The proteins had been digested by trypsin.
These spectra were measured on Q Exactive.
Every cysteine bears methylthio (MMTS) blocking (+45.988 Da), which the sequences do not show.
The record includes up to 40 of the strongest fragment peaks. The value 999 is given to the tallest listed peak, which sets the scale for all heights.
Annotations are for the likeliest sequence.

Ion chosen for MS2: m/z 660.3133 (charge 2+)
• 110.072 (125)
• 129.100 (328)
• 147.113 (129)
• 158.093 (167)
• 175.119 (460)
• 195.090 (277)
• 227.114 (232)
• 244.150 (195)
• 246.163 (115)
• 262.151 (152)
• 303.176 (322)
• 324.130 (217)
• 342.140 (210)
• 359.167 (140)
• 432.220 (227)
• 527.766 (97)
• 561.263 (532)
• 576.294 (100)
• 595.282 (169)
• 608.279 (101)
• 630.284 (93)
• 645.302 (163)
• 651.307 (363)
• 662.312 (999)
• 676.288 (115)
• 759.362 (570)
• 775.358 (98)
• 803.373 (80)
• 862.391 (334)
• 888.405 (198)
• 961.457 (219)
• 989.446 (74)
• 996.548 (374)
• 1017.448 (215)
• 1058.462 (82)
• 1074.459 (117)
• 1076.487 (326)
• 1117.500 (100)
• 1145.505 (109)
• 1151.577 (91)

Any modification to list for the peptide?
No modification to report.

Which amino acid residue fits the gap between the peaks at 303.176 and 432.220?
It works out to 129.044, which fits glutamate (E) (residue mass 129.043).

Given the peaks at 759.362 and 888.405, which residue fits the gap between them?
The distance between the peaks is 129.043, which fits the residue mass of glutamate (E), 129.043.

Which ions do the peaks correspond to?
175.12 [y1 +R] | 303.18 [y3 +GA] | 432.22 [y4 +E] | 561.26 [y5 +E] | 676.29 [y6 +D] | 775.36 [y7 +V] | 862.39 [y8 +S] | 961.46 [y9 +V] | 1076.49 [y10 +D] | 359.17 [b3 +SRD] | 759.36 [b7] | 888.41 [b8 +E] | 1017.45 [b9 +E] | 1074.46 [b10 +G] | 1145.51 [b11 +A] | 158.09 [y1-NH3] | 608.28 [y11-NH3++] | 227.11 [b2-NH3] | 342.14 [b3-NH3] | 989.45 [a9] | 651.31 [precursor-H2O++]

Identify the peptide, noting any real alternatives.
SRDVSVDEEGAR
Match confidence: 0.99

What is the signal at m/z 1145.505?
Identity of m/z 1145.505: b11 - the first 11 residues (SRDVSVDEEGA), charge 1+.

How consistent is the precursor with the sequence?
Calc. m/z 660.3129, error +0.5 ppm.